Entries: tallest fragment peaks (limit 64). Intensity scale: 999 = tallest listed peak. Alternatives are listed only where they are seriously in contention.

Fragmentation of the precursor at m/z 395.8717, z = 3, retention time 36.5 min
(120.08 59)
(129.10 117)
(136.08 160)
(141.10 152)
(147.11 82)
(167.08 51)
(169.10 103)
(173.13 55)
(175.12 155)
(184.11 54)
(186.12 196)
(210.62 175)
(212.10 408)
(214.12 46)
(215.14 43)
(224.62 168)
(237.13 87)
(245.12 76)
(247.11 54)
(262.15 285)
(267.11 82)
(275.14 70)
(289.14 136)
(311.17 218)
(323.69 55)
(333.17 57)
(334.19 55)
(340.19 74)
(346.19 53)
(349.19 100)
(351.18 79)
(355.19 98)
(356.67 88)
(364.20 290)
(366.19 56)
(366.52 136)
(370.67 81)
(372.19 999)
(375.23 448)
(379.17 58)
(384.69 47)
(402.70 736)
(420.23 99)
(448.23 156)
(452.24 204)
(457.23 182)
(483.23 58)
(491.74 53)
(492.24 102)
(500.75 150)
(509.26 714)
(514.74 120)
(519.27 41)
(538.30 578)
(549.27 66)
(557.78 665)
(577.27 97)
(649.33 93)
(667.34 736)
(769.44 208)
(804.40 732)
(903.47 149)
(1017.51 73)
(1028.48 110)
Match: APNVHEYLSR, confident
Modified residues: none; Molecular formula: C52H80N16O16; Monoisotopic mass: 1184.5938 Da; Precursor error: -0.5 ppm; Share of listed intensity explained: 76%; Bond coverage: 9 of 9; Source protein: Proteasome subunit beta (PRE4, A0A1D8PNC8); Location: 129-138; Organism: Candida albicans; Stretches of unproven order: none
Peak annotations:
y(1) 175.12
y(2) 262.15
y(3) 375.23
y(4) 538.30
y(5) 667.34
y(6) 804.40
y(6)^2 402.70
y(7) 903.47
y(7)^2 452.24
y(8) 1017.51
y(8)^2 509.26
y(9)^2 557.78
y(9)^3 372.19
b(2) 169.10
b(5) 519.27
y(2)-17 245.12
y(5)-18 649.33
y(8)-17^2 500.75
y(9)-17^2 549.27
b(4)-18 364.20
a(2) 141.10
internal PN-28 184.11
internal NV-28 186.12
internal PN 212.10
internal NV 214.12
internal VH 237.13
internal HE 267.11
internal PNV 311.17
internal NVH 351.18
internal PNVH 448.23
internal PNVHE 577.27
Imm-Y 136.08

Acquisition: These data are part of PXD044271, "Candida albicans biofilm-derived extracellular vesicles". Derived from Candida albicans. The sample: strain: SC5314; material: biofilm-derived extracellular vesicles; medium: RPMI 1640 with HEPES; time: 48 h biofilm growth. Proteolysis was carried out with trypsin. What were the spectra measured on? Q Exactive HF.